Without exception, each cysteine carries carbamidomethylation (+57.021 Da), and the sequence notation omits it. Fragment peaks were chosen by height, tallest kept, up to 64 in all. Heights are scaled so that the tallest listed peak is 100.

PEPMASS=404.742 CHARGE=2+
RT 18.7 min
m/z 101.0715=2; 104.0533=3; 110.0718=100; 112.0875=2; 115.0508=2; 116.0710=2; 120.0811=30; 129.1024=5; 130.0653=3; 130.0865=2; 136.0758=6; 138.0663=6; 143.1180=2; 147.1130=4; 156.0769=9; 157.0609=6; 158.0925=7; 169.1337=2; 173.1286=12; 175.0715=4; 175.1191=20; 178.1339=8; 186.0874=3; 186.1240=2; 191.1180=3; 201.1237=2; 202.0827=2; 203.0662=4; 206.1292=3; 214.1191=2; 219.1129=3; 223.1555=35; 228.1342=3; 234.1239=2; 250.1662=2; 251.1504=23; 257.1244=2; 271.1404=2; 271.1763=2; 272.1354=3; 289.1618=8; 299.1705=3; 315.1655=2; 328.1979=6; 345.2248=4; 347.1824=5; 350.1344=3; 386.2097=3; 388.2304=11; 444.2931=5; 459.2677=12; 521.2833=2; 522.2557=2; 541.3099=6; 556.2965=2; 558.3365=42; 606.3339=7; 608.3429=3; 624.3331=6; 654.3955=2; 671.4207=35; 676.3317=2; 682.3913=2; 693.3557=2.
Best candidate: HLNVGLR - high
PTMs: none
Calculated mass: 807.4715 Da
Share of listed intensity explained: 60%
Bonds covered: 6 of 6
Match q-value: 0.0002
Protein match: Cytoplasmic dynein 1 heavy chain 1 (DYNC1H1, Q14204)
Residues: 3200-3206
Precursor neutral mass: 807.469 Da
Order not shown by the fragments: none
Identified fragments: 110.0718 is H immonium, 112.0875 is R-17 immonium, 158.0925 is y1-17, 175.1191 is y1, 186.1240 is int NV-28, 214.1191 is int NV, 223.1555 is a2, 228.1342 is int LN, 251.1504 is b2, 271.1404 is int NVG, 271.1763 is y2-17, 328.1979 is y3-17, 345.2248 is y3, 347.1824 is b3-18, 444.2931 is y4, 521.2833 is b5, 541.3099 is y5-17, 558.3365 is y5, 654.3955 is y6-17, 671.4207 is y6

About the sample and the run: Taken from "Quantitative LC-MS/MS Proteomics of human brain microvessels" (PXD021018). The specimen is from Homo sapiens. Label-free quantitative proteomics of microvessels isolated from human brain samples to measure drug-metabolizing enzymes, transporters and other proteins for use in physiologically based pharmacokinetic models. The samples are individual donor brains. Recorded for this sample: material: brain microvessels; extract: tryptic peptides (FASP). Enzyme used for proteolysis: trypsin. These are HCD spectra acquired on Q Exactive HF.